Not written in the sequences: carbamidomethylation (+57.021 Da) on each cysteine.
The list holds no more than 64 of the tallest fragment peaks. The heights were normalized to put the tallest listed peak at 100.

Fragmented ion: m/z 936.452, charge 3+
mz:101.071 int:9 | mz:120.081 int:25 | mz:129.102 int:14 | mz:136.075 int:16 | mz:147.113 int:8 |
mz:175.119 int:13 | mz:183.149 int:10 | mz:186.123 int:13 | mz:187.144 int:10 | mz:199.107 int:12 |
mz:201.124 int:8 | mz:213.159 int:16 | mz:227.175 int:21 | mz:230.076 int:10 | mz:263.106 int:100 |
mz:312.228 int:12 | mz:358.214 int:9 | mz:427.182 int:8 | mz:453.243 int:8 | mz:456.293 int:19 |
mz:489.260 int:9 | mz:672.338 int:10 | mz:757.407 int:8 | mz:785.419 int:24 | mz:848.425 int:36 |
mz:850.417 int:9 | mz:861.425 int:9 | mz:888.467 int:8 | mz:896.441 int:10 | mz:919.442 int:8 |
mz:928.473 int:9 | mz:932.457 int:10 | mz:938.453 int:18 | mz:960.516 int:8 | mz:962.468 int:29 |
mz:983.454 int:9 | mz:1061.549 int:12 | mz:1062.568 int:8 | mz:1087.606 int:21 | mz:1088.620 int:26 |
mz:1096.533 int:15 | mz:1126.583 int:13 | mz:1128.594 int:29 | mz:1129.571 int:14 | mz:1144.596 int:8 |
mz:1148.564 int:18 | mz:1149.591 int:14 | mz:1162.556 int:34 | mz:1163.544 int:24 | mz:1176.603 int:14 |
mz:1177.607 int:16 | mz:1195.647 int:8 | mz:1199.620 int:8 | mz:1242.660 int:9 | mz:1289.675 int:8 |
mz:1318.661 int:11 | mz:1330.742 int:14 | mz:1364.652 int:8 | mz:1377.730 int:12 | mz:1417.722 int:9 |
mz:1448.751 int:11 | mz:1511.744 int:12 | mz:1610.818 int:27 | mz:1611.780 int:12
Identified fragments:
175.119: y1 +R
848.425: y7
962.468: y8 +N
1061.549: y9 +V
1148.564: y10 +S
938.453: y17++
227.175: b2 +IL
358.214: b3 +M
489.260: b4 +M
861.425: b8
932.457: b9 +A
1128.594: b11 +PV
427.182: internal-PVDD
136.075: imm. Y
Peptide: ILMMISDGAPVDDSTLSVNPGNYLER
Confidence: high, 90%
Elemental formula: C120H195N31O42S2; Calculated monoisotopic mass: 2806.3517 Da; Matched intensity: 24%; Bond coverage: 11 of 25; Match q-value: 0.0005

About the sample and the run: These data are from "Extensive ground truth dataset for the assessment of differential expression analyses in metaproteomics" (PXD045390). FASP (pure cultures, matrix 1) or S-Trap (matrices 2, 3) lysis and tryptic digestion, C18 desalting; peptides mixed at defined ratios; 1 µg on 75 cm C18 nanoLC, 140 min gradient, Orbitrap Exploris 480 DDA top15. Protein cleavage by trypsin. These are HCD spectra acquired on Orbitrap Exploris 480.